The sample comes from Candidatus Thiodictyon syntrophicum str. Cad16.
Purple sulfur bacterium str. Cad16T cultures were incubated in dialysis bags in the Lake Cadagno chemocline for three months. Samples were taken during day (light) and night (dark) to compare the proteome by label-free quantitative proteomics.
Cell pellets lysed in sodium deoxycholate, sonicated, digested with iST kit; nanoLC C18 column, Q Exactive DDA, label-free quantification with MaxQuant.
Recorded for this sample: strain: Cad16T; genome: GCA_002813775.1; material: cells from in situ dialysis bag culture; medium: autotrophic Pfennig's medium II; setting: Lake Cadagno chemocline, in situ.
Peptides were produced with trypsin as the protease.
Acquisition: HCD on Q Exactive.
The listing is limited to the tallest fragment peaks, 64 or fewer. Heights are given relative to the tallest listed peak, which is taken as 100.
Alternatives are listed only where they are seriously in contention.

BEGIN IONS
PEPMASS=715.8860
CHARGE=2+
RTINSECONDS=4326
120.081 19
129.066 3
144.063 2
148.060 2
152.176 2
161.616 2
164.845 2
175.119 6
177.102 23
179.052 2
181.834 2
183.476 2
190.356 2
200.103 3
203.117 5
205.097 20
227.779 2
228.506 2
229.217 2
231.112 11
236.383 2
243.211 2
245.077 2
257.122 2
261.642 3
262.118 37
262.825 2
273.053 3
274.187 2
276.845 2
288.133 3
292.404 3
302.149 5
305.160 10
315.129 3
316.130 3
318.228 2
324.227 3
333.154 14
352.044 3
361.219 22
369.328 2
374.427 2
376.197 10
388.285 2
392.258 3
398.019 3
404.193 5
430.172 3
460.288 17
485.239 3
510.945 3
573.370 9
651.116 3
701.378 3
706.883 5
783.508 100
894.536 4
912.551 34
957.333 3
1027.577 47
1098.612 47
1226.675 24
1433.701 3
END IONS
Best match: GFGAADEPLLVSVR
Confidence: confident
Molecular formula: C64H103N17O20
Precursor mass error: +0.6 ppm
Backbone bonds with an ion: 11 of 13
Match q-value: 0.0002
Species: Candidatus Thiodictyon
What each peak is:
y1 175.12
y2 274.19
y3 361.22
y4 460.29
y5 573.37
y7 783.51
y7^2 392.26
y8 912.55
y9 1027.58
y10 1098.61
y12 1226.68
b2 205.10
b3 262.12
b4 333.15
b5 404.19
y8-H2O 894.54
a2 177.10
a4 305.16
a5 376.20
prec-H2O^2 706.88
internal-GA 129.07
internal-GAA 200.10
internal-DE 245.08
internal-GAAD 315.13
internal-PLL 324.23
F immonium 120.08